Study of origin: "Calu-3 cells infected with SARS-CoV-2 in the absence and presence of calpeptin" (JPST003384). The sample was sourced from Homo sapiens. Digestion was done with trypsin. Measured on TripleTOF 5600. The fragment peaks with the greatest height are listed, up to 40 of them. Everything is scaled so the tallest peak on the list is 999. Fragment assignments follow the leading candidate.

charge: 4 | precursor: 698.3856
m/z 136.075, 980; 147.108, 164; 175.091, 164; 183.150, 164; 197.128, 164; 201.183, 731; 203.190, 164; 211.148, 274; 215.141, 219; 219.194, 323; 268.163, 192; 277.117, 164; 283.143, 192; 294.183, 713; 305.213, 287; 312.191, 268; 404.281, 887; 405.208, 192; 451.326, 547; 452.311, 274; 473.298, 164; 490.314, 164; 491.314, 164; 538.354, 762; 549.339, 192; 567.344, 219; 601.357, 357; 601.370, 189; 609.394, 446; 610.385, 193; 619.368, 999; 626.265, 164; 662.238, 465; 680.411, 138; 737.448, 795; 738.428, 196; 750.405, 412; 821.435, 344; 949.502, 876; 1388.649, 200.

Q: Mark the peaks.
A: 451.326 y1, 538.354 y2, 609.394 y3, 680.411 y4, 737.448 y5, 404.281 b1, 491.314 b2, 619.368 b3, 750.405 b4, 821.435 b5, 949.502 b6, 473.298 b2-H2O, 601.357 b3-H2O, 197.128 int LT-H2O, 215.141 int LT, 277.117 int FE, 294.183 int PLT-H2O, 312.191 int PLT, 136.075 imm(Y), 305.213 intact tag

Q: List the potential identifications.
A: (itraq8)-VSQMAQYFEPLTLAAVGAASK(itraq8)
Confidence: 0.99

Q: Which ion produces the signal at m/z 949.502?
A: At m/z 949.502: b6, corresponding to the first 6 residues (VSQMAQ), charge 1+.

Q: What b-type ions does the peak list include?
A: b1, b2, b3, b4, b5 and b6.

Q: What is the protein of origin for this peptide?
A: Talin-1 (TLN1, Q9Y490), residues 1731 to 1751.

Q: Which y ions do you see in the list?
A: y1, y2, y3, y4 and y5.